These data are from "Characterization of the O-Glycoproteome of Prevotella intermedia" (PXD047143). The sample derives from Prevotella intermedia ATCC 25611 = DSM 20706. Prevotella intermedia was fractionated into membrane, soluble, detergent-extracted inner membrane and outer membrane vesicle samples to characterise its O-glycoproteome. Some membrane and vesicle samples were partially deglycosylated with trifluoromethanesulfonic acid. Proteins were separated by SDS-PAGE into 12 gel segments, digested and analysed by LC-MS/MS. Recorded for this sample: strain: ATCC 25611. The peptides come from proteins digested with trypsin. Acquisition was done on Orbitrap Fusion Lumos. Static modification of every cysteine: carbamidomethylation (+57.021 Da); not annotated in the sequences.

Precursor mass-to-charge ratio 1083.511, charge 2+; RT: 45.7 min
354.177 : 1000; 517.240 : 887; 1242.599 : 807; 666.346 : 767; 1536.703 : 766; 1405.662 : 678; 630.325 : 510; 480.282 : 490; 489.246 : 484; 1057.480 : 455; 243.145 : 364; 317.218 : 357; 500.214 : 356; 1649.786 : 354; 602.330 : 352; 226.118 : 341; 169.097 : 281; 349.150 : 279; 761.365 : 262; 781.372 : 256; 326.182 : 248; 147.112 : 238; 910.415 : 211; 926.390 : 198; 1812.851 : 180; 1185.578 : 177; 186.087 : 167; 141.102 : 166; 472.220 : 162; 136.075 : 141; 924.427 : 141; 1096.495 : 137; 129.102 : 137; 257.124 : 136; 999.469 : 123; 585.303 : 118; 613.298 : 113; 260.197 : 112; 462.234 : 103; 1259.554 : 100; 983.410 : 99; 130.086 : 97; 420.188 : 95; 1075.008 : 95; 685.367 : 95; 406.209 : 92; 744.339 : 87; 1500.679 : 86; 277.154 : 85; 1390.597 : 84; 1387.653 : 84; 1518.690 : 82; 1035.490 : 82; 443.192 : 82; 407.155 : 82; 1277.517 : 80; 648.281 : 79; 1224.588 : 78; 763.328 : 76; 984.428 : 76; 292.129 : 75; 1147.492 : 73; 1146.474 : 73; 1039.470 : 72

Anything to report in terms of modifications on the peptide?
None.

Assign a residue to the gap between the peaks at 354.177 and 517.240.
With a residue mass of 163.063, tyrosine (Y) matches the gap of 163.063.

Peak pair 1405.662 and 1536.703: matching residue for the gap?
It works out to 131.041, which fits methionine (M) (residue mass 131.040).

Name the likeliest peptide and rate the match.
{"PAGQYIMYGKFEDGEYGIK": "99%"}

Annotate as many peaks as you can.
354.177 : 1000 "b4"; 517.240 : 887 "b5"; 1242.599 : 807 "y11"; 666.346 : 767 "y6"; 1536.703 : 766 "y13"; 1405.662 : 678 "y12"; 630.325 : 510 "b6"; 480.282 : 490 "y4"; 489.246 : 484 "a5"; 1057.480 : 455 "y9"; 243.145 : 364 "n/a"; 317.218 : 357 "y3"; 500.214 : 356 "b5-17"; 1649.786 : 354 "y14"; 602.330 : 352 "a6"; 226.118 : 341 "b3"; 169.097 : 281 "b2"; 349.150 : 279 "int GQY"; 761.365 : 262 "b7"; 781.372 : 256 "y7"; 326.182 : 248 "a4"; 147.112 : 238 "y1"; 910.415 : 211 "y8"; 926.390 : 198 "n/a"; 1812.851 : 180 "y15"; 1185.578 : 177 "y10"; 186.087 : 167 "int GQ"; 141.102 : 166 "a2"; 472.220 : 162 "n/a"; 136.075 : 141 "imm. Y"; 924.427 : 141 "b8"; 1096.495 : 137 "n/a"; 129.102 : 137 "y1-18"; 257.124 : 136 "int AGQ"; 999.469 : 123 "y17^2"; 585.303 : 118 "n/a"; 613.298 : 113 "b6-17"; 260.197 : 112 "y2"; 462.234 : 103 "int GQYI"; 1259.554 : 100 "n/a"; 983.410 : 99 "n/a"; 130.086 : 97 "y1-17"; 420.188 : 95 "int AGQY"; 1075.008 : 95 "precursor-17^2"; 685.367 : 95 "n/a"; 406.209 : 92 "n/a"; 744.339 : 87 "b7-17"; 1500.679 : 86 "b13"; 277.154 : 85 "int YI"; 1390.597 : 84 "n/a"; 1387.653 : 84 "y12-18"; 1518.690 : 82 "y13-18"; 1035.490 : 82 "n/a"; 443.192 : 82 "n/a"; 407.155 : 82 "int GEYG"; 1277.517 : 80 "n/a"; 648.281 : 79 "n/a"; 1224.588 : 78 "y11-18"; 763.328 : 76 "n/a"; 984.428 : 76 "n/a"; 292.129 : 75 "int QY"; 1147.492 : 73 "n/a"; 1146.474 : 73 "n/a"; 1039.470 : 72 "y9-18"

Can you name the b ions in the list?
b2, b3, b4, b5, b6, b7, b8 and b13.

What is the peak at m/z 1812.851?
Peak m/z 1812.851 -> y15: the last 15 residues (YIMYGKFEDGEYGIK), charge 1+.